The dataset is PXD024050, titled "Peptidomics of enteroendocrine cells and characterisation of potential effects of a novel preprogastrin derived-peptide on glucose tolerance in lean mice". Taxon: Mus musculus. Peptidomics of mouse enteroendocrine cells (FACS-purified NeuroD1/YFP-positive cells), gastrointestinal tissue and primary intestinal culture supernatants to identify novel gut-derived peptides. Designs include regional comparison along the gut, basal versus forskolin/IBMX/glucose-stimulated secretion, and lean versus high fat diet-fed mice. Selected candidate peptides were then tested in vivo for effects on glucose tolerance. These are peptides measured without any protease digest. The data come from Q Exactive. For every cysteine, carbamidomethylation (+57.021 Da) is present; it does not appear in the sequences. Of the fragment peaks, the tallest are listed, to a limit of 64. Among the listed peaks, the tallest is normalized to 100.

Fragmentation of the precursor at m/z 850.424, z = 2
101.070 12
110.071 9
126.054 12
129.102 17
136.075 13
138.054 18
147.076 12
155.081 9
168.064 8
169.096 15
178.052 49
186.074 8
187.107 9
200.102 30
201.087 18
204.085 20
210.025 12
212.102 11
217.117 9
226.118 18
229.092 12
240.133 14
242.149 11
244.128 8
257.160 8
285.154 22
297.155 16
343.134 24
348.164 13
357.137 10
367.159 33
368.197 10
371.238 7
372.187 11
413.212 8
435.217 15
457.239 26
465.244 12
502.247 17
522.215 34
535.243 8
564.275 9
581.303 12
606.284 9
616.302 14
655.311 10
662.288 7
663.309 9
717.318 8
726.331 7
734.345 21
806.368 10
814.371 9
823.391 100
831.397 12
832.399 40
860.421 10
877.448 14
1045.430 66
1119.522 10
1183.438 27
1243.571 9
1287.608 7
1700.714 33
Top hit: GNLQPAPAQPPGDPAAQA
Probability: 90%
Molecular formula: C73H114N22O25 | Intensity explained: 33% | Cleavages seen: 6 of 17 | Protein: Ubiquitin domain-containing protein UBFD1 (Ubfd1, Q78JW9)
Fragment annotation: 823.391 y9; 367.159 PPGD internal; 200.102 y2-H2O; 457.239 y5; 285.154 b3; 201.087 y2-NH3; 297.155 QPA internal; 877.448 b9; 240.133 APA internal; 465.244 PAPAQ internal; 101.070 imm. Q; 581.303 b6; 860.421 b9-NH3; 806.368 y9-NH3; 564.275 b6-NH3; 257.160 a3; 413.212 b4; 726.331 y8